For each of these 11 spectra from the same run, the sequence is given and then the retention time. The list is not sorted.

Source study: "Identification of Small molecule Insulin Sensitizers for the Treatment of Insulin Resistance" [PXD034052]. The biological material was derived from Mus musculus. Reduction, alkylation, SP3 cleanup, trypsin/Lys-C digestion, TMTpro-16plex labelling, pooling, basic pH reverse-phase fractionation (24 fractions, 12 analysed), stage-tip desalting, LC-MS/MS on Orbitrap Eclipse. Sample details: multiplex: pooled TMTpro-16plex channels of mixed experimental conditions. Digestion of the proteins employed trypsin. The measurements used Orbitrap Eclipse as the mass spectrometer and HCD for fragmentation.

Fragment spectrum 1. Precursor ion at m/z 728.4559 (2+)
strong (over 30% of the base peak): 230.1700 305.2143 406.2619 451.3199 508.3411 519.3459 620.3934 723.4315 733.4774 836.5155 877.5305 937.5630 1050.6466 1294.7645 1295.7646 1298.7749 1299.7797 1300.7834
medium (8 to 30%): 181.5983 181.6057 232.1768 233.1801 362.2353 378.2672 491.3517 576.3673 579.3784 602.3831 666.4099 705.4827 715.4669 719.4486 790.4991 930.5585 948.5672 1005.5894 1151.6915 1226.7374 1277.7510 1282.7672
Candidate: [TMTpro]-TITIGSAGK[TMTpro], probability 90%; else [TMTpro]-TLTIGSAGK[TMTpro], probability 5%
Mass alone cannot separate the I and L versions.
Fragment matches for the leading candidate:
- 451.3199: y1+ +K[TMTpro]
- 508.3411: y2+ +G
- 579.3784: y3+ +A
- 666.4099: y4+ +S
- 723.4315: y5+ +G
- 836.5155: y6+ +I
- 937.5630: y7+ +T
- 1050.6466: y8+ +I
- 406.2619: b1+ +[TMTpro]-T
- 519.3459: b2+ +I
- 620.3934: b3+ +T
- 733.4774: b4+ +I
- 790.4991: b5+ +G
- 877.5305: b6+ +S
- 948.5672: b7+ +A
- 1005.5894: b8+ +G
- 602.3831: b3-H2O+
- 715.4669: b4-H2O+
- 930.5585: b7-H2O+
- 378.2672: a1+
- 491.3517: a2+
- 705.4827: a4+
- 719.4486: p-H2O++
- 305.2143: tag ion
RT: 20.4 min

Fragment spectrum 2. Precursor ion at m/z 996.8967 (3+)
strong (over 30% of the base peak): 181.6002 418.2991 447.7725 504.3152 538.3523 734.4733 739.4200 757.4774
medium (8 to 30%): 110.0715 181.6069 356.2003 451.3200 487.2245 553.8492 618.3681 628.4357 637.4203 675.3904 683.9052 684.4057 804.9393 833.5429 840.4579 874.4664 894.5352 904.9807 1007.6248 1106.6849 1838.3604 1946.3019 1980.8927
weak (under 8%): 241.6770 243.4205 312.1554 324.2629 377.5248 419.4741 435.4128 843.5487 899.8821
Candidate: [TMTpro]-LPLEHLVENQMAEVTFVPVSK[TMTpro], probability 99%
Fragment matches:
- 451.3200: y1+ +K[TMTpro]
- 538.3523: y2+ +S
- 637.4203: y3+ +V
- 734.4733: y4+ +P
- 833.5429: y5+ +V
- 418.2991: b1+ +[TMTpro]-L
- 628.4357: b3+ +PL
- 757.4774: b4+ +E
- 894.5352: b5+ +H
- 447.7725: b5++
- 1007.6248: b6+ +L
- 504.3152: b6++
- 1106.6849: b7+ +V
- 553.8492: b7++
- 618.3681: b8++ +E
- 675.3904: b9++ +N
- 739.4200: b10++ +Q
- 804.9393: b11++ +M
- 840.4579: b12++ +A
- 904.9807: b13++ +E
- 110.0715: imm H
RT: 85.8 min

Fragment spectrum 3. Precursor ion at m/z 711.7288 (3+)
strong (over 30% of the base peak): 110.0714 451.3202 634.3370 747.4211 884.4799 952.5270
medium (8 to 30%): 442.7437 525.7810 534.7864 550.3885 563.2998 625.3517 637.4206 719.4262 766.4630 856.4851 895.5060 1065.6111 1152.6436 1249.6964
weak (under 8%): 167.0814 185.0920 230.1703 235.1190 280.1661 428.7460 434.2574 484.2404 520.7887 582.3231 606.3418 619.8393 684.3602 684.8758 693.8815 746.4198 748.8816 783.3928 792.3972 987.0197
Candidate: [TMTpro]-EEAIHPSLGEESVK[TMTpro], probability 99%
Fragment matches:
- 451.3202: y1+ +K[TMTpro]
- 550.3885: y2+ +V
- 637.4206: y3+ +S
- 766.4630: y4+ +E
- 895.5060: y5+ +E
- 952.5270: y6+ +G
- 1065.6111: y7+ +L
- 1152.6436: y8+ +S
- 1249.6964: y9+ +P
- 625.3517: y9++
- 693.8815: y10++ +H
- 434.2574: b1+ +[TMTpro]-E
- 563.2998: b2+ +E
- 634.3370: b3+ +A
- 747.4211: b4+ +I
- 884.4799: b5+ +H
- 442.7437: b5++
- 534.7864: b7++ +PS
- 619.8393: b9++ +LG
- 684.3602: b10++ +E
- 748.8816: b11++ +E
- 792.3972: b12++ +S
- 684.8758: y10-H2O++
- 525.7810: b7-H2O++
- 582.3231: b8-H2O++
- 783.3928: b12-H2O++
- 606.3418: a3+
- 719.4262: a4+
- 856.4851: a5+
- 167.0814: PS-H2O internal
- 185.0920: PS internal
- 235.1190: HP internal
- 484.2404: PSLGE internal
- 110.0714: imm H
RT: 18.7 min

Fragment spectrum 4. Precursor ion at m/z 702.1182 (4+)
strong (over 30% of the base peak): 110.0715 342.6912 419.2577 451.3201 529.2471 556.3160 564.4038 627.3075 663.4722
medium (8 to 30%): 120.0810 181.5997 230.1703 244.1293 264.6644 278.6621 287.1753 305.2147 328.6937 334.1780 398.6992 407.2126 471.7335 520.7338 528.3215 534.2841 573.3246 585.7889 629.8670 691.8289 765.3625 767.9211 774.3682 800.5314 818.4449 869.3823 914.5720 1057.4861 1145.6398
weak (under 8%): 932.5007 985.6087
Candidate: [TMTpro]-NHQEEDLTEFLC[Carbamidomethyl]ANHVLK[TMTpro], probability 99%
Fragment matches:
- 451.3201: y1+ +K[TMTpro]
- 564.4038: y2+ +L
- 663.4722: y3+ +V
- 800.5314: y4+ +H
- 914.5720: y5+ +N
- 985.6087: y6+ +A
- 1145.6398: y7+ +C[Carbamidomethyl]
- 573.3246: y7++
- 629.8670: y8++ +L
- 767.9211: y10++ +EF
- 818.4449: y11++ +T
- 932.5007: y13++ +DL
- 419.2577: b1+ +[TMTpro]-N
- 556.3160: b2+ +H
- 278.6621: b2++
- 342.6912: b3++ +Q
- 407.2126: b4++ +E
- 471.7335: b5++ +E
- 1057.4861: b6+ +D
- 529.2471: b6++
- 585.7889: b7++ +L
- 774.3682: b10++ +TEF
- 334.1780: b3-NH3++
- 398.6992: b4-NH3++
- 520.7338: b6-NH3++
- 627.3075: b8-H2O++
- 691.8289: b9-H2O++
- 765.3625: b10-H2O++
- 528.3215: a2+
- 110.0715: imm H
- 120.0810: imm F
- 305.2147: tag ion
RT: 50.6 min

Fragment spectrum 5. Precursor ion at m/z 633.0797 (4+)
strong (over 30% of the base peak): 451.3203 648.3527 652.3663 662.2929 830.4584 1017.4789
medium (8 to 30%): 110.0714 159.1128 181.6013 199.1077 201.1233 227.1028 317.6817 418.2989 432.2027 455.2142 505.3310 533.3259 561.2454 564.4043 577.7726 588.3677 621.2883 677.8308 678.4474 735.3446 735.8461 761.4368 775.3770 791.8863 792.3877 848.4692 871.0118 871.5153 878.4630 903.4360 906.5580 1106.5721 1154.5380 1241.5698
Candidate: [TMTpro]-LDDLSVLDLSHNQLTEC[Carbamidomethyl]PR, probability 99%
Fragment matches:
- 432.2027: y3+ +C[Carbamidomethyl]PR
- 561.2454: y4+ +E
- 662.2929: y5+ +T
- 775.3770: y6+ +L
- 903.4360: y7+ +Q
- 1017.4789: y8+ +N
- 1154.5380: y9+ +H
- 577.7726: y9++
- 1241.5698: y10+ +S
- 621.2883: y10++
- 677.8308: y11++ +L
- 735.3446: y12++ +D
- 791.8863: y13++ +L
- 418.2989: b1+ +[TMTpro]-L
- 533.3259: b2+ +D
- 648.3527: b3+ +D
- 761.4368: b4+ +L
- 848.4692: b5+ +S
- 830.4584: b5-H2O+
- 505.3310: a2+
- 201.1233: LS internal
- 110.0714: imm H
- 735.8461: y12++ iso1
- 792.3877: y13++ iso1
RT: 59.6 min

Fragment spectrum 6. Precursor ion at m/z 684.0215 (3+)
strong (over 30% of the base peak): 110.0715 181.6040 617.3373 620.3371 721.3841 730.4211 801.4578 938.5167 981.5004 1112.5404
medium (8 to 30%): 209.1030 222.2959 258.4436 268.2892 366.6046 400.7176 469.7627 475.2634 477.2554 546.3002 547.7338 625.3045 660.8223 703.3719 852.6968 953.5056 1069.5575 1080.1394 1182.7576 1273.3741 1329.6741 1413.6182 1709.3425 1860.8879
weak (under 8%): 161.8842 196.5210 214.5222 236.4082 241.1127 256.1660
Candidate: [TMTpro]-WETPYMHALAAAAASR, probability 99%
Fragment matches:
- 475.2634: y5+
- 546.3002: y6+ +A
- 617.3373: y7+ +A
- 730.4211: y8+ +L
- 801.4578: y9+ +A
- 938.5167: y10+ +H
- 469.7627: y10++
- 1069.5575: y11+ +M
- 1329.6741: y13+ +PY
- 620.3371: b2+ +[TMTpro]-WE
- 721.3841: b3+ +T
- 981.5004: b5+ +PY
- 1112.5404: b6+ +M
- 625.3045: b7++ +H
- 660.8223: b8++ +A
- 703.3719: b3-H2O+
- 953.5056: a5+
- 209.1030: HA internal
- 256.1660: ALA internal
- 110.0715: imm H
RT: 47.3 min

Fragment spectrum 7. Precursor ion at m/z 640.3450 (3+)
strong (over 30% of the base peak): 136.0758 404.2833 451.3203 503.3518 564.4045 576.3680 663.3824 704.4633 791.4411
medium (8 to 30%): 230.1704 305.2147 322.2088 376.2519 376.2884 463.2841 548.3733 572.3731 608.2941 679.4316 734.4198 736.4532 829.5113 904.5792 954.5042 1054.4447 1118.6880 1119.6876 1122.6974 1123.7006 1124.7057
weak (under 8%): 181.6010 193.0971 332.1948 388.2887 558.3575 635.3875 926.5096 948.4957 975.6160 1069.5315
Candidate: [TMTpro]-VVC[Carbamidomethyl]AGYDNGDIK[TMTpro], probability 99%
Fragment matches:
- 451.3203: y1+ +K[TMTpro]
- 564.4045: y2+ +I
- 679.4316: y3+ +D
- 736.4532: y4+ +G
- 404.2833: b1+ +[TMTpro]-V
- 503.3518: b2+ +V
- 663.3824: b3+ +C[Carbamidomethyl]
- 734.4198: b4+ +A
- 791.4411: b5+ +G
- 954.5042: b6+ +Y
- 1069.5315: b7+ +D
- 948.4957: y6-NH3+
- 376.2884: a1+
- 635.3875: a3+
- 926.5096: a6+
- 136.0758: imm Y
- 305.2147: tag ion
RT: 21.3 min

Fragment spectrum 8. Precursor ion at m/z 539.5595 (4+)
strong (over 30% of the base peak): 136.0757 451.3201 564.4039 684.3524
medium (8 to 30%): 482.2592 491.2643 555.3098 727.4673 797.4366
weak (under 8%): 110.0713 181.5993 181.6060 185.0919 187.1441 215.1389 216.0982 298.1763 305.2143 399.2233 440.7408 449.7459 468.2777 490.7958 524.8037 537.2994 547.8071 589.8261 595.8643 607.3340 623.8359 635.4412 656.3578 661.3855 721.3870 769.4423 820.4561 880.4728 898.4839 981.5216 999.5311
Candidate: [TMTpro]-YSELTTLTSQYIK[TMTpro], probability 99%
Fragment matches:
- 451.3201: y1+ +K[TMTpro]
- 564.4039: y2+ +I
- 727.4673: y3+ +Y
- 468.2777: b1+ +[TMTpro]-Y
- 555.3098: b2+ +S
- 684.3524: b3+ +E
- 797.4366: b4+ +L
- 898.4839: b5+ +T
- 999.5311: b6+ +T
- 537.2994: b2-H2O+
- 880.4728: b5-H2O+
- 981.5216: b6-H2O+
- 656.3578: a3+
- 769.4423: a4+
- 187.1441: LT-CO internal
- 215.1389: LT internal
- 216.0982: SQ internal
- 136.0757: imm Y
- 305.2143: tag ion
RT: 59.0 min

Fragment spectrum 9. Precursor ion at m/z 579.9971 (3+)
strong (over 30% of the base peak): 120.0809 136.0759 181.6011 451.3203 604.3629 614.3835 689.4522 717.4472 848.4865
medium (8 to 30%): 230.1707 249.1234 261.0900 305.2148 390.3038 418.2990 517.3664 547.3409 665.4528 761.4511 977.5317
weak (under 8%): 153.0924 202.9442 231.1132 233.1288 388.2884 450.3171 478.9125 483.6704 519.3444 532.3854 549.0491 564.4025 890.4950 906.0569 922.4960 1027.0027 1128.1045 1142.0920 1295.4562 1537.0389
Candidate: [TMTpro]-LEGLMEFYK[TMTpro], probability 99%
Fragment matches:
- 451.3203: y1+ +K[TMTpro]
- 614.3835: y2+ +Y
- 761.4511: y3+ +F
- 890.4950: y4+ +E
- 418.2990: b1+ +[TMTpro]-L
- 547.3409: b2+ +E
- 604.3629: b3+ +G
- 717.4472: b4+ +L
- 848.4865: b5+ +M
- 977.5317: b6+ +E
- 390.3038: a1+
- 519.3444: a2+
- 689.4522: a4+
- 261.0900: ME internal
- 120.0809: imm F
- 136.0759: imm Y
- 305.2148: tag ion
RT: 69.8 min

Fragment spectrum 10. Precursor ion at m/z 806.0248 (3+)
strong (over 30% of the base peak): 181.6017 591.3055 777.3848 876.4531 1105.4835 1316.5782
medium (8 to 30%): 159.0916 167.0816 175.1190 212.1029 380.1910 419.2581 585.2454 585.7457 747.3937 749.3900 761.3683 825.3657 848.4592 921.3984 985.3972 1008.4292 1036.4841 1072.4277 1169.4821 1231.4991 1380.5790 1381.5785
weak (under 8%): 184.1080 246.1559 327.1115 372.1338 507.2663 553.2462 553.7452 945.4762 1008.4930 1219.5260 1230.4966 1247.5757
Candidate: [TMTpro]-NGDWVC[Carbamidomethyl]PNPSC[Carbamidomethyl]GNM[Oxidation]NFAR, probability 99%
Fragment matches:
- 175.1190: y1+ +R
- 246.1559: y2+ +A
- 507.2663: y4+ +NF
- 825.3657: y7+ +GNM[Oxidation]
- 985.3972: y8+ +C[Carbamidomethyl]
- 1072.4277: y9+ +S
- 1169.4821: y10+ +P
- 585.2454: y10++
- 1380.5790: y12+ +PN
- 419.2581: b1+ +[TMTpro]-N
- 591.3055: b3+ +GD
- 777.3848: b4+ +W
- 876.4531: b5+ +V
- 1036.4841: b6+ +C[Carbamidomethyl]
- 1247.5757: b8+ +PN
- 761.3683: y7-CH4SO+
- 921.3984: y8-CH4SO+
- 1008.4292: y9-CH4SO+
- 1105.4835: y10-CH4SO+
- 553.2462: y10-CH4SO++
- 1219.5260: y11-CH4SO+
- 1316.5782: y12-CH4SO+
- 749.3900: a4+
- 848.4592: a5+
- 1008.4930: a6+
- 184.1080: PN-CO internal
- 212.1029: PN internal
- 372.1338: C[Carbamidomethyl]PN internal
- 159.0916: imm W
- 553.7452: y10-CH4SO++ iso1
- 585.7457: y10++ iso1
- 1381.5785: y12+ iso1
RT: 19.6 min

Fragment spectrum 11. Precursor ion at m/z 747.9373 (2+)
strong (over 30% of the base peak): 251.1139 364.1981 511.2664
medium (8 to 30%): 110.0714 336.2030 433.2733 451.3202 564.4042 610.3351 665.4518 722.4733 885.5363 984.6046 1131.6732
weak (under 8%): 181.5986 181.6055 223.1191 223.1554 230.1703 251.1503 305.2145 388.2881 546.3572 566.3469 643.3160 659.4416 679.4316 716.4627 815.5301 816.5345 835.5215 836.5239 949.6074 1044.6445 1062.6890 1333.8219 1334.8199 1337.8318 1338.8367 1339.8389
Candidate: [Acetyl]-AHIFVYGTLK[TMTpro], probability 99%
Fragment matches:
- 451.3202: y1+ +K[TMTpro]
- 564.4042: y2+ +L
- 665.4518: y3+ +T
- 722.4733: y4+ +G
- 885.5363: y5+ +Y
- 984.6046: y6+ +V
- 1131.6732: y7+ +F
- 251.1139: b2+ +[Acetyl]-AH
- 364.1981: b3+ +I
- 511.2664: b4+ +F
- 610.3351: b5+ +V
- 223.1191: a2+
- 336.2030: a3+
- 223.1554: HI-CO internal
- 251.1503: HI internal
- 110.0714: imm H
- 305.2145: tag ion
RT: 46.8 min